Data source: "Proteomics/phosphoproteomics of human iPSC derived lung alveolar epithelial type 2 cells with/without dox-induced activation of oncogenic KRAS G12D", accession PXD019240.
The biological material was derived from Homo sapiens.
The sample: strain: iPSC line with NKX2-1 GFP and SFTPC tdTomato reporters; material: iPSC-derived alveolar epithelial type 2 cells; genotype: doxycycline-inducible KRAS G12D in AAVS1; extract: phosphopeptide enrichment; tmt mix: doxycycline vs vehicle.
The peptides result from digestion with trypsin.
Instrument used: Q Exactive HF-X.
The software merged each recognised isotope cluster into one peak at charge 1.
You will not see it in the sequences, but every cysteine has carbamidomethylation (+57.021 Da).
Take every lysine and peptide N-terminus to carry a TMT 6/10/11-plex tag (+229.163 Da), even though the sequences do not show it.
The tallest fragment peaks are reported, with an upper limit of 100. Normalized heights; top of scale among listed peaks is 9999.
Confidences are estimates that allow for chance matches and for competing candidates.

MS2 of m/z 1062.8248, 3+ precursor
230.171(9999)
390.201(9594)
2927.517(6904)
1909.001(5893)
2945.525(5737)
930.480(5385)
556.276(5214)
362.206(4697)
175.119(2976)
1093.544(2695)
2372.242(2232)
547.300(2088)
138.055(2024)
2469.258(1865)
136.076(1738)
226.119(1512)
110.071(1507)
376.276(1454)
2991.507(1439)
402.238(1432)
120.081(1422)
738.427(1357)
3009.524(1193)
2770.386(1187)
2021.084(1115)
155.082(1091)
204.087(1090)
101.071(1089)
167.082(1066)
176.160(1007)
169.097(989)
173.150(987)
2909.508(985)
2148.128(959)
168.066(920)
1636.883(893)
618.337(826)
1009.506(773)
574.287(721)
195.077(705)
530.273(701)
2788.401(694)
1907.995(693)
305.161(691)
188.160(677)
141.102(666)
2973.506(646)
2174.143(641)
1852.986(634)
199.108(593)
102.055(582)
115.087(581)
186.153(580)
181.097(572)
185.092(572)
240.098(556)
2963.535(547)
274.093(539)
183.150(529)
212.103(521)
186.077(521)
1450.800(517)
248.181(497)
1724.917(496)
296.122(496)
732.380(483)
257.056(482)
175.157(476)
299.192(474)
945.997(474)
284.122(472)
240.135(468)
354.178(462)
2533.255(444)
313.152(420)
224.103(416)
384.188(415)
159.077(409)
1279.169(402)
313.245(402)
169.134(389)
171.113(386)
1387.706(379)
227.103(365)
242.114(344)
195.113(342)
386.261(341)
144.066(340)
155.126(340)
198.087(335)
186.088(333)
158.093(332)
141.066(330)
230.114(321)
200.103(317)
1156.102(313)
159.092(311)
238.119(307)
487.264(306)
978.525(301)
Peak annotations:
- 175.119: y1
- 547.300: y5
- 618.337: y6
- 732.380: y7
- 930.480: y9
- 1093.544: y10
- 1450.800: y11
- 1636.883: y12
- 1907.995: y15
- 2021.084: y16
- 390.201: b1
- 158.093: y1-NH3
- 305.161: y2-NH3
- 530.273: y5-NH3
- 945.997: y15-NH3++
- 556.276: b3-H3PO4
- 362.206: a1
- 226.119: int(APG)
- 313.152: int(PTN)
- 384.188: int(PTNA)
- 978.525: int(PSSWKY)
- 120.081: Imm-F
- 136.076: Imm-Y
- 159.092: Imm-W
- 230.171: whole tag
ID: CPS[+79.9663]PTM[+15.9949]S[+79.9663]LPSSWKYPTNAPGAFR - 40%; CPSPT[+79.9663]M[+15.9949]S[+79.9663]LPSSWKYPTNAPGAFR - 40%; CPS[+79.9663]PT[+79.9663]M[+15.9949]SLPSSWKYPTNAPGAFR - 15%
Organism: Homo sapiens; Precursor neutral mass: 3185.453 Da